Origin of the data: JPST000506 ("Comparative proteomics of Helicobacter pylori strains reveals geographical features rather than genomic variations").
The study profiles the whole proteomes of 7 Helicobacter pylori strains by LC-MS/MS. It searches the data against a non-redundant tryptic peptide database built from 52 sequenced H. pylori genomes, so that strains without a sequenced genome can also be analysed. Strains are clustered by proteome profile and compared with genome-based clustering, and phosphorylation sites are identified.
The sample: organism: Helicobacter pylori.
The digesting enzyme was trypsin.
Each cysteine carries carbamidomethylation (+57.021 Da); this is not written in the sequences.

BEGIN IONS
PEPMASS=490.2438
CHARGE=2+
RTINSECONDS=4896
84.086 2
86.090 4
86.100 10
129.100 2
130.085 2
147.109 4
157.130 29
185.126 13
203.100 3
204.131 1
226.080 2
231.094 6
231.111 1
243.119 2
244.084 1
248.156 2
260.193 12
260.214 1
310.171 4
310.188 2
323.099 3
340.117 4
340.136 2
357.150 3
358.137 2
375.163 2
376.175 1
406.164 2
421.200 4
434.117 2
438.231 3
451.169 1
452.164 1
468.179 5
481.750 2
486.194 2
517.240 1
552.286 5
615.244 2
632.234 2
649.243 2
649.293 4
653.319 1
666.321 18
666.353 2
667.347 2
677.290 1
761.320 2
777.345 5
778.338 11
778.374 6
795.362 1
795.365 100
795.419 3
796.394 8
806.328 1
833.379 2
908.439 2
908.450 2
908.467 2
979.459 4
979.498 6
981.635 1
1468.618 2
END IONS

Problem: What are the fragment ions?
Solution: [(310.171, "y(2) +YK"), (438.231, "y(3) +Q"), (552.286, "y(4) +N"), (666.321, "y(5) +N"), (795.365, "y(6) +E"), (908.450, "y(7) +I"), (185.126, "b(2) +AI"), (833.379, "b(7)"), (130.085, "y(1)-17"), (421.200, "y(3)-17"), (649.293, "y(5)-17"), (777.345, "y(6)-18"), (778.338, "y(6)-17"), (357.150, "NNQ internal"), (358.137, "ENN internal"), (486.194, "ENNQ internal")]

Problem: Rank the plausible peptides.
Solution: AIENNQYK
Probability correct: 0.99

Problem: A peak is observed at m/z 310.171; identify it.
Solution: Ion y(2) is the peak at m/z 310.171: the last 2 residues (YK), charge 1+.

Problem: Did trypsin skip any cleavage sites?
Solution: It has none.

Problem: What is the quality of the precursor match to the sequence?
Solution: That is an error of -4.1 ppm, since the calculated m/z is 490.2458.